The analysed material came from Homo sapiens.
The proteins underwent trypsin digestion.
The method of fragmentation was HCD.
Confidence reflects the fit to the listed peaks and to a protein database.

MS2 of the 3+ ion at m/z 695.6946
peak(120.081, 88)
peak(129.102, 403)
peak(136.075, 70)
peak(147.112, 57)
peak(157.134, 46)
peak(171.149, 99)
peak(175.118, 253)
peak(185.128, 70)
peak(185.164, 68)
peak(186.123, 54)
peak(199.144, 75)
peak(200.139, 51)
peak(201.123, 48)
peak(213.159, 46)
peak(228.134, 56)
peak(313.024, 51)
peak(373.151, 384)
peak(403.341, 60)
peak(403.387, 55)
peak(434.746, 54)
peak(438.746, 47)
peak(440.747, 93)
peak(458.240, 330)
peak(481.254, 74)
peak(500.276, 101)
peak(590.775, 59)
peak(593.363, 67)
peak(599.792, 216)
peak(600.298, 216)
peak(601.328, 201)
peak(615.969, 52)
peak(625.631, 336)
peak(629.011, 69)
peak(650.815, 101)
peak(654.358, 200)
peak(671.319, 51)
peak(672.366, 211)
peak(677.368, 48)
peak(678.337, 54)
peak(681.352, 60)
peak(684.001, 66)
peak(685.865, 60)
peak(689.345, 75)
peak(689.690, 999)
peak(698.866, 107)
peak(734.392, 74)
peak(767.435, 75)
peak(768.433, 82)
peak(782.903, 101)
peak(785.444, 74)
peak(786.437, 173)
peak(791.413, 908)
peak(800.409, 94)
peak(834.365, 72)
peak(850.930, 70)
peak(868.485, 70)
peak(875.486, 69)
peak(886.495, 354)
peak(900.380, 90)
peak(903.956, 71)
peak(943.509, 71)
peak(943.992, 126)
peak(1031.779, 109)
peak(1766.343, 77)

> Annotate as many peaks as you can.
175.118 is y1 +R | 500.276 is y4 +PLD | 601.328 is y5 +T | 672.366 is y6 +A | 785.444 is y7 +L | 886.495 is y8 +T | 800.409 is y15²⁺ | 373.151 is b3 +(-17.03)-QFN | 671.319 is b6 +INA | 600.298 is b11²⁺ | 650.815 is b12²⁺ +T | 654.358 is y6-H2O | 767.435 is y7-H2O | 768.433 is y7-NH3 | 868.485 is y8-H2O | 434.746 is y8-H2O²⁺ | 698.866 is y13-H2O²⁺ | 734.392 is y14-H2O²⁺ | 791.413 is y15-H2O²⁺ | 689.690 is p-H2O³⁺ | 157.134 is int(LA-CO) | 185.128 is int(LA) | 186.123 is int(GK) | 200.139 is int(NI-CO) | 228.134 is int(NI) | 120.081 is immonium F

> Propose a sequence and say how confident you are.
(-17.03)-QFNINADDGKITLATPLDR (high, 90%)

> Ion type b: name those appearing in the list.
b3, b6, b11 and b12.

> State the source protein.
Cadherin-8 (CDH8, P55286), residues 438 to 456.

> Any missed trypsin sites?
Yes; the enzyme missed 1, after K10.

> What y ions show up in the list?
y1, y4, y5, y6, y7, y8 and y15.